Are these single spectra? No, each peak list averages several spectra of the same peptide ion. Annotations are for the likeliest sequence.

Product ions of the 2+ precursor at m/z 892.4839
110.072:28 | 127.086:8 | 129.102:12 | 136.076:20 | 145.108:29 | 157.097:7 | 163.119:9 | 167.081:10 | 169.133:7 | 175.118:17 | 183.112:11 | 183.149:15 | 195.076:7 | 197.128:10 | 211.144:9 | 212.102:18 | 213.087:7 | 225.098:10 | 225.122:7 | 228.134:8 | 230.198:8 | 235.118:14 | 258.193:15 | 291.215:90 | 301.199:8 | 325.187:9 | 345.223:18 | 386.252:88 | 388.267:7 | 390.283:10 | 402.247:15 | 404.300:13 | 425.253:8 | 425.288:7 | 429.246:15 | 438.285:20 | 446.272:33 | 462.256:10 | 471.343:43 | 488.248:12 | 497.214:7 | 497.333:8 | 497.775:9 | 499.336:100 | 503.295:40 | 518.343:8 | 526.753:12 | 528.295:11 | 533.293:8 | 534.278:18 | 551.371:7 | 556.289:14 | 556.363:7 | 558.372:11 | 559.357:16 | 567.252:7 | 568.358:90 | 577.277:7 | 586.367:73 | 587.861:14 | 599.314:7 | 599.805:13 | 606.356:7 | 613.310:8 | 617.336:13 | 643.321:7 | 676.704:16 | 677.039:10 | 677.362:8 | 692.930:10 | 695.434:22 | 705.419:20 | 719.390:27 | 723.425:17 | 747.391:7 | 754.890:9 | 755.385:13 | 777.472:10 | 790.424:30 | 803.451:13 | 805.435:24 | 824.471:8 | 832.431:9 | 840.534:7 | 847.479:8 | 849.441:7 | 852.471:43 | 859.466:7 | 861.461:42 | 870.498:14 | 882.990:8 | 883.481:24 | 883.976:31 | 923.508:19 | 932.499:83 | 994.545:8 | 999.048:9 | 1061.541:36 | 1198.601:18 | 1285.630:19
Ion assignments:
110.072 → Imm-H
145.108 → tag ion
175.118 → y1
225.098 → internal SH
230.198 → a1
258.193 → b1
345.223 → y3
386.252 → b2
429.246 → y4-NH3
446.272 → y4
462.256 → b7^2+
471.343 → a3
497.775 → b8^2+
499.336 → b3
533.293 → b9^2+
558.372 → a4
559.357 → y5
568.358 → b4-H2O
586.367 → b4
599.805 → y11^2+
613.310 → b10^2+
643.321 → y12^2+
695.434 → a5
705.419 → b5-H2O
719.390 → y6
723.425 → b5
754.890 → y14-H2O^2+
755.385 → y14-NH3^2+
790.424 → y7
805.435 → b14^2+
824.471 → a6
852.471 → b6
861.461 → y8
883.481 → prec-H2O^2+
883.976 → prec-NH3^2+
923.508 → b7
932.499 → y9
994.545 → b8
1061.541 → y10
1198.601 → y11
1285.630 → y12
Interpretation: [+144.1021]-LQISHEAAAC[+57.0215]ITGLR
How sure: firm
Modified residues: an iTRAQ 4-plex tag on the N-terminus and carbamidomethylation on C10 | Formula: C73[13C]3H130N23[15N]O23S | Order not shown by the fragments: G13-L14

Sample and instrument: organism=Plasmodium falciparum. Fragmented using HCD.